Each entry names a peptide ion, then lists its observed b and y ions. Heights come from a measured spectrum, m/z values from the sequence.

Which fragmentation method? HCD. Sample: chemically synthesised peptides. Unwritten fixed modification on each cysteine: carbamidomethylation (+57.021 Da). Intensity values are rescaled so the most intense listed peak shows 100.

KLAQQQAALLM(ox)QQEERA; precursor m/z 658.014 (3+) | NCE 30
760.358  100.0 = y6
839.473  89.6 = b8
952.557  87.2 = b9
907.394  77.8 = y7
632.300  63.3 = y5
504.241  54.4 = y4
384.722  37.1 = b7²⁺
375.199  35.0 = y3
1020.478  32.3 = y8
768.436  29.4 = b7
454.201  27.4 = y7²⁺
420.240  25.4 = b8²⁺
1065.641  25.2 = b10
246.156  25.2 = y2
349.203  24.0 = b6²⁺
510.743  19.3 = y8²⁺
476.782  18.8 = b9²⁺
697.399  17.1 = b6
569.341  10.7 = b5
1133.562  10.3 = y9
533.324  9.6 = b10²⁺
313.223  8.2 = b3
441.282  7.8 = b4
285.174  6.3 = b5²⁺
567.285  6.3 = y9²⁺
242.186  6.2 = b2
1212.677  5.2 = b11
1204.599  5.1 = y10
380.683  5.0 = y6²⁺
606.842  3.2 = b11²⁺
799.422  2.6 = b14²⁺
734.901  2.1 = b13²⁺

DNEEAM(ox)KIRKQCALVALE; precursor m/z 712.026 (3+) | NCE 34
148.060  100.0 = y1
261.145  66.8 = y2
230.077  35.5 = b2
937.467  24.6 = b16²⁺
852.414  21.5 = b14²⁺
359.120  18.2 = b3
795.872  12.5 = b13²⁺
901.948  12.3 = b15²⁺
488.162  10.4 = b4
559.199  7.4 = b5
616.309  6.4 = b10²⁺
332.182  5.0 = y3
680.338  4.7 = b11²⁺
947.414  2.5 = b8
706.235  2.4 = b6
1103.515  1.6 = b9
431.250  1.2 = y4

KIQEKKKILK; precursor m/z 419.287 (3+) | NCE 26
564.379  100.0 = y9²⁺
555.374  54.5 = b9²⁺
147.113  24.4 = y1
498.832  24.0 = b8²⁺
507.837  23.9 = y8²⁺
379.287  23.4 = y6²⁺
501.376  12.3 = y4
260.197  11.1 = y2
629.471  10.9 = y5
315.239  7.9 = y5²⁺
627.382  6.8 = b5
378.242  5.6 = b6²⁺
886.608  5.4 = y7
373.281  4.9 = y3
442.290  3.4 = b7²⁺
242.186  3.3 = b2
755.477  2.6 = b6
757.566  2.5 = y6